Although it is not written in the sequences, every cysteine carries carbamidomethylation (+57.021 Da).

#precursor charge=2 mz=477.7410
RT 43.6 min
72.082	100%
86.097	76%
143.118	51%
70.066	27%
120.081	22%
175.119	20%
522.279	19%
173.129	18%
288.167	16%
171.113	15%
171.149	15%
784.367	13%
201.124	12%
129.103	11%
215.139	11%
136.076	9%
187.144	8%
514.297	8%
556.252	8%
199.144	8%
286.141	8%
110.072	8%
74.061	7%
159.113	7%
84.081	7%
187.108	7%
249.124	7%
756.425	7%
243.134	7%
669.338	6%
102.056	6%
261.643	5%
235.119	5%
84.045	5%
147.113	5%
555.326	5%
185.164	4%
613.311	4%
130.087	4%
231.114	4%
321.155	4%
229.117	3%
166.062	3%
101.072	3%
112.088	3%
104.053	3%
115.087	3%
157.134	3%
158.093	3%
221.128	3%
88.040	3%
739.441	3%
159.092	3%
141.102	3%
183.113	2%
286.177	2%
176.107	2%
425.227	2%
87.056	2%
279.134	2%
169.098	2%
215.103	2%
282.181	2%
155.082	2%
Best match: AVDLSMYR (0.99)
Formula: C41H67N11O13S
Bond coverage: 4 of 7
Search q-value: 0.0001
From protein: Tr-type G domain-containing protein (PANT1444_LOCUS1542, A0A7S0E1V7)
Residues: 51-58
Observed mass: 953.467 Da
Residues the ladder does not order: A1-V2, S5-Y7
Explained peaks:
m/z 175.12: y(1)
m/z 556.25: y(4)
m/z 669.34: y(5)
m/z 784.37: y(6)
m/z 171.11: b(2)
m/z 286.14: b(3)
m/z 158.09: y(1)-NH3
m/z 321.16: y(2)-NH3
m/z 143.12: a(2)
m/z 173.13: LS-CO internal
m/z 183.11: LS-H2O internal
m/z 187.11: VD-CO internal
m/z 201.12: LS internal
m/z 215.10: VD internal
m/z 229.12: DL internal
m/z 72.08: immonium V
m/z 86.10: immonium L/I
m/z 88.04: immonium D
m/z 104.05: immonium M
m/z 112.09: immonium R-NH3
m/z 136.08: immonium Y

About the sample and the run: Species: Phaeocystis antarctica. Protease for the digest: trypsin. MS used: Q Exactive.